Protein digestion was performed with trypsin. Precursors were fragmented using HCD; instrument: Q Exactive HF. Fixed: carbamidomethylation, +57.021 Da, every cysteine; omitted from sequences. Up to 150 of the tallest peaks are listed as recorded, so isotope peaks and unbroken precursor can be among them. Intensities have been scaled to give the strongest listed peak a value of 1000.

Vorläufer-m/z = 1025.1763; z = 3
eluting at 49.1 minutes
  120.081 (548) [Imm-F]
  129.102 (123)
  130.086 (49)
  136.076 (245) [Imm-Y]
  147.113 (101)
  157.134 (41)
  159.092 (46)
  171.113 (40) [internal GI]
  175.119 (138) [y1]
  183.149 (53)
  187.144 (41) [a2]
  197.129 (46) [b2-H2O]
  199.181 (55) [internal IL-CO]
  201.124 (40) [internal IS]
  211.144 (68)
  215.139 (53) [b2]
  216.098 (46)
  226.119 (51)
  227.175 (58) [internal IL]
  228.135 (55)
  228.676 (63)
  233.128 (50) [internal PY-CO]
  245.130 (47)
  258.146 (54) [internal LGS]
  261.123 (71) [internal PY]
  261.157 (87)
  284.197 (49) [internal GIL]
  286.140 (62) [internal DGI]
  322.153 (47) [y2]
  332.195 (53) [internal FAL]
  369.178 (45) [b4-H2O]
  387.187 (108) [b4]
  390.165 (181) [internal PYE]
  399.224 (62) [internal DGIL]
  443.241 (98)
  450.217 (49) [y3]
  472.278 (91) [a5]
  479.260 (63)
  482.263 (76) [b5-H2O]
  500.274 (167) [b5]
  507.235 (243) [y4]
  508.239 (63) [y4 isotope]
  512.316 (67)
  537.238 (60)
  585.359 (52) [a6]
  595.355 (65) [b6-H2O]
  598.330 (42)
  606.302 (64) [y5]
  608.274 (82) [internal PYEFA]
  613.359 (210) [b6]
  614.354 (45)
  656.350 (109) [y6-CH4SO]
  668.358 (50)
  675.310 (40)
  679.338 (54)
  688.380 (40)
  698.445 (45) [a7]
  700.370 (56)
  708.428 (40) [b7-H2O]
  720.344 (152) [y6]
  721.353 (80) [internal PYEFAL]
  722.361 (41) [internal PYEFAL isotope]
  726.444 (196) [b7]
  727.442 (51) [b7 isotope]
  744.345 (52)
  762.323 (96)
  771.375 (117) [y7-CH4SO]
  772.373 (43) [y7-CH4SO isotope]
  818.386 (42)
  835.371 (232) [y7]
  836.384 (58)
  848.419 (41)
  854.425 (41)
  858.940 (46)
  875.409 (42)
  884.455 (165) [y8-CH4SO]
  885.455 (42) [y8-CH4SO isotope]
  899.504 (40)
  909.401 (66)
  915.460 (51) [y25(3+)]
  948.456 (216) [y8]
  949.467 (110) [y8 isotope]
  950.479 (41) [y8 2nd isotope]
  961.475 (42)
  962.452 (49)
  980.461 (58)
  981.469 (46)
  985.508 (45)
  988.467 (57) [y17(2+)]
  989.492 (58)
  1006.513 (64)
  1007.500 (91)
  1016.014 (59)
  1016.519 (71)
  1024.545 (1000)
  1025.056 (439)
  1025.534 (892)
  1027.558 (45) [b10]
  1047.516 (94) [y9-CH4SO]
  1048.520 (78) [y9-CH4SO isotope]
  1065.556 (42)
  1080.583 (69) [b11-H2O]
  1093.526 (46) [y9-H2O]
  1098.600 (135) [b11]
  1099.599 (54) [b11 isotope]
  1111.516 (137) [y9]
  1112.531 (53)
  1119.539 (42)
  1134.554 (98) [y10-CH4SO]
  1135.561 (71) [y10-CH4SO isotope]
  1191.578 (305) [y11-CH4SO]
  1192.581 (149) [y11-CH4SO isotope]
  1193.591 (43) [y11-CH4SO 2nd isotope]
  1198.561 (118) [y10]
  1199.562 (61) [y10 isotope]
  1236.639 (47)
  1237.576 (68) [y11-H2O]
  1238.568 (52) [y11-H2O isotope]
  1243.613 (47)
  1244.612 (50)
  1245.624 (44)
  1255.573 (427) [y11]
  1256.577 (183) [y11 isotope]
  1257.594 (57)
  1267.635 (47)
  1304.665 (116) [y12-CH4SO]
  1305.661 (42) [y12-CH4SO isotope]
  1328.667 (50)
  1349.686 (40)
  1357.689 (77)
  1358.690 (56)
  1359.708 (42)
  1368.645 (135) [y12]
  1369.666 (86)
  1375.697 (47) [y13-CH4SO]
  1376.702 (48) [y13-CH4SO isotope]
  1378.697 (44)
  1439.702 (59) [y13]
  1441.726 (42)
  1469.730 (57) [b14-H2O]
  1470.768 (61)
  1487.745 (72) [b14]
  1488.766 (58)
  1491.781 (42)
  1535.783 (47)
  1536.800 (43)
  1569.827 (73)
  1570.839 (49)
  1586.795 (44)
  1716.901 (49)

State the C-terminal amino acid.
Arginine, symbol R.

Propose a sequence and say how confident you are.
LTDGILISVDAPYEFALGSYLDNVGQM(ox)R (99%)